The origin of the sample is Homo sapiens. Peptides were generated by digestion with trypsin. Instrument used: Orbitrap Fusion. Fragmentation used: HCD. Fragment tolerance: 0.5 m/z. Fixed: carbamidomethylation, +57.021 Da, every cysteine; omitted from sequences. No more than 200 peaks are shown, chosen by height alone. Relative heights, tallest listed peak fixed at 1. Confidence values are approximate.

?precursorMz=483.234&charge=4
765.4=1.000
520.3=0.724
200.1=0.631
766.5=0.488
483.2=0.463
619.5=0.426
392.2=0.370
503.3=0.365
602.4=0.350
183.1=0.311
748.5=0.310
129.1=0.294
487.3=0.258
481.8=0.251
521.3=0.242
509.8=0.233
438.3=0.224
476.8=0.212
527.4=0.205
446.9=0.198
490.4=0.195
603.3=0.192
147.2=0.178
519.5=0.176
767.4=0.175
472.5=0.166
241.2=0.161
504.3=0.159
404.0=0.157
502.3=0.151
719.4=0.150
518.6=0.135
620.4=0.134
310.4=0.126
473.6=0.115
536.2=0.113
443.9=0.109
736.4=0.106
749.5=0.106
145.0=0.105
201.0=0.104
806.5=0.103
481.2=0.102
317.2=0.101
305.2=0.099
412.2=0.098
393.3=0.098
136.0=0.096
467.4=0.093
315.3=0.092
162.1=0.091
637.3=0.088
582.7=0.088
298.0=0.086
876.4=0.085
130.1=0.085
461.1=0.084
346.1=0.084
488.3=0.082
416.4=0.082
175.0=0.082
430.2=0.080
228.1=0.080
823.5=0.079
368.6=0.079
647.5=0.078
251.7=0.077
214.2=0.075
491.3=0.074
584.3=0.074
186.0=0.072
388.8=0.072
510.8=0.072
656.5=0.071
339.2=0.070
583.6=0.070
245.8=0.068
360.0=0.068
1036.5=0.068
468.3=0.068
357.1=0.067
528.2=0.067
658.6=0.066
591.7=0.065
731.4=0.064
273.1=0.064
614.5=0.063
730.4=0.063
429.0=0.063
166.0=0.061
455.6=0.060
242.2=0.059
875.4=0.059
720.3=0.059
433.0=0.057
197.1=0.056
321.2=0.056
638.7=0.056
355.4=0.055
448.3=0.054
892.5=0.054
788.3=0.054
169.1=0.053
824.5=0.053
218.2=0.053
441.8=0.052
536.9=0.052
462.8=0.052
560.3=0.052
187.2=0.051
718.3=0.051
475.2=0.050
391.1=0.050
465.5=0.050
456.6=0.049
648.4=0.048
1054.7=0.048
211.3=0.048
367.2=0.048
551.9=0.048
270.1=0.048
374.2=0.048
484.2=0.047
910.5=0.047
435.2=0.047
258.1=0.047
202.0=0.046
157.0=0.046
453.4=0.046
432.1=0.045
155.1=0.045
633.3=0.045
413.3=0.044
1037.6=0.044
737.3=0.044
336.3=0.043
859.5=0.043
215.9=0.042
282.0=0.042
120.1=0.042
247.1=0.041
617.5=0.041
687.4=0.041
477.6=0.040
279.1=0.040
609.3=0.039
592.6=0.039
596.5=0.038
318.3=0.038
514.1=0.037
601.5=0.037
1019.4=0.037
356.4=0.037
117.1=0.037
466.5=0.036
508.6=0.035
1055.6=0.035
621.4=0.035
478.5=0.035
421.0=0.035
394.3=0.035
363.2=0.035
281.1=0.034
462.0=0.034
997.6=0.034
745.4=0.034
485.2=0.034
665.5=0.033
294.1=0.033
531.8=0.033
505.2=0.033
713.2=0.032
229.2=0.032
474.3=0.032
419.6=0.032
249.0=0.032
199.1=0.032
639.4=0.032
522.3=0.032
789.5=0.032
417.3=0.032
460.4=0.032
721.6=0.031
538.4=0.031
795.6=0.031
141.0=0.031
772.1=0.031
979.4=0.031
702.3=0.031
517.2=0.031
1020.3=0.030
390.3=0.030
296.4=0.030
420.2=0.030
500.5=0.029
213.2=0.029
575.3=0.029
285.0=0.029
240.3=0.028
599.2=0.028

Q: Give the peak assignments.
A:
147.2,y1 +K
218.2,y2 +A
305.2,y3 +S
392.2,y4 +S
520.3,y5 +Q
619.5,y6 +V
748.5,y7 +E
876.4,y8 +Q
467.4,y9++ +G
637.3,b5
736.4,b6 +V
823.5,b7 +S
910.5,b8 +S
129.1,y1-H2O
200.1,y2-H2O
503.3,y5-NH3
602.4,y6-NH3
719.4,b6-NH3
806.5,b7-NH3
310.4,y6++ or b5-H2O++
393.3,y4 isotope
504.3,y5-NH3 isotope
521.3,y5 isotope
720.3,b6-NH3 isotope
737.3,b6 isotope
749.5,y7 isotope
824.5,b7 isotope

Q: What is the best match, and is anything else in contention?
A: QIEHEVSSSGQEVQSSAK
Conf.: 99%

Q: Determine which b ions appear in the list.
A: b5, b6, b7 and b8.

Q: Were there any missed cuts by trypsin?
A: No.